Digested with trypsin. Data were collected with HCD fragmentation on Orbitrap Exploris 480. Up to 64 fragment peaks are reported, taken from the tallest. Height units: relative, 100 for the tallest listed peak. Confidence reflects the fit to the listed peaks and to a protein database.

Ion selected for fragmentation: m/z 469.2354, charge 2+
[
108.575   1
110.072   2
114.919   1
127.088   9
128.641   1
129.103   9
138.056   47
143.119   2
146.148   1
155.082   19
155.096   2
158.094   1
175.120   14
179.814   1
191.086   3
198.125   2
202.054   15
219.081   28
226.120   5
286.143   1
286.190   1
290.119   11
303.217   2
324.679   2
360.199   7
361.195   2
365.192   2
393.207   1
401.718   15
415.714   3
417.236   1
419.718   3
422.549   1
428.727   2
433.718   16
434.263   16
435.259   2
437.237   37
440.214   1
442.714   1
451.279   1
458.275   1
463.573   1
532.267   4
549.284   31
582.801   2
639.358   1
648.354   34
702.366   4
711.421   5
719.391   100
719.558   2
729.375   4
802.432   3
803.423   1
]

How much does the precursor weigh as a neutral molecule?
936.456 Da. Working: subtract the proton mass 1.00728 from the m/z, then multiply by 2.

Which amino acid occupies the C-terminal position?
It is arginine (R).

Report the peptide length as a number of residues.
8 residues.

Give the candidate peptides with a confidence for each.
AM[+15.9949]AVDMKR (prob. 0.99)

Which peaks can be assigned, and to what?
155.08 (b2-CH4SO), 158.09 (y1-NH3), 175.12 (y1), 191.09 (a2), 219.08 (b2), 226.12 (b3-CH4SO), 286.14 (internal-AVD), 286.19 (y2-NH3), 290.12 (b3), 303.22 (y2), 324.68 (y5++), 360.20 (y6++), 401.72 (y7-CH4SO++), 433.72 (y7++), 437.24 (precursor-CH4SO++), 440.21 (b5-CH4SO), 549.28 (y4), 648.35 (y5), 702.37 (y6-NH3), 719.39 (y6), 802.43 (y7-CH4SO)